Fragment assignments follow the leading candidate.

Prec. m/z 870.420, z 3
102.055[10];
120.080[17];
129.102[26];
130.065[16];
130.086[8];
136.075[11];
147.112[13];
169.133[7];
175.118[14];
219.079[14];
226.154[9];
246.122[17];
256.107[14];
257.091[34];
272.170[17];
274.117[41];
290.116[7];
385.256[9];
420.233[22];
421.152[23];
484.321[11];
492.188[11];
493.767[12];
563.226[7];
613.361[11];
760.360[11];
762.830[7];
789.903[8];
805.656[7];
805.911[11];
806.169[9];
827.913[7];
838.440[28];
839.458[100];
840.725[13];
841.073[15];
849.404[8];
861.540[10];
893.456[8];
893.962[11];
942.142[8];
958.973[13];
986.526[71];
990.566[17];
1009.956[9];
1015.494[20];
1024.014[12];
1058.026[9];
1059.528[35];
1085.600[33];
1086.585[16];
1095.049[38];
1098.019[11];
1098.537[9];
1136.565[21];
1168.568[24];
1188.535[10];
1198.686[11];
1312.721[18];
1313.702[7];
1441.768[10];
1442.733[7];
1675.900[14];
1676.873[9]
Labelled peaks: 839.458 y7 | 986.526 y8 | 274.117 b2 | 1095.049 y19++ | 1059.528 y18++ | 1085.600 y9 | 838.440 y14++ | 1168.568 y20++ | 421.152 b3 | 420.233 y7++ | 1136.565 y20-CH4SO++ | 1015.494 y17-NH3++ | 1312.721 y11 | 246.122 a2 | 120.080 Imm-F | 272.170 y2 | 219.079 internal-M[Oxidation]A | 175.118 y1 | 256.107 b2-H2O | 493.767 y8++ | 1024.014 y17++ | 492.188 b4 | 893.962 y15-NH3++ | 1198.686 y10 | 484.321 y4 | 613.361 y5 | 102.055 Imm-E | 1441.768 y12 | 385.256 y3 | 893.456 y15-H2O++ | 563.226 b5 | 762.830 b13++ | 290.116 internal-M[Oxidation]AA
Candidate sequences:
* AW[Oxidation]M[Oxidation]AAQDQPHENLVFPEEVLPR - 75%
Neutral mass: 2608.238 Da

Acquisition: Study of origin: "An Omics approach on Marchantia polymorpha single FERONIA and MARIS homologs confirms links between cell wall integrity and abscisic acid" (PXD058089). Taxonomy: Marchantia polymorpha. Sample details: run type: fraction series; material: thallus with rhizoids; pooled conditions: Tak-1, Tak-2, Mpfer-1, Mpmri-1; extract: strong cation exchange fractionation; fraction: SCX fraction 7. Proteolysis: trypsin. MS instrument: Q Exactive Plus | fragmentation: HCD.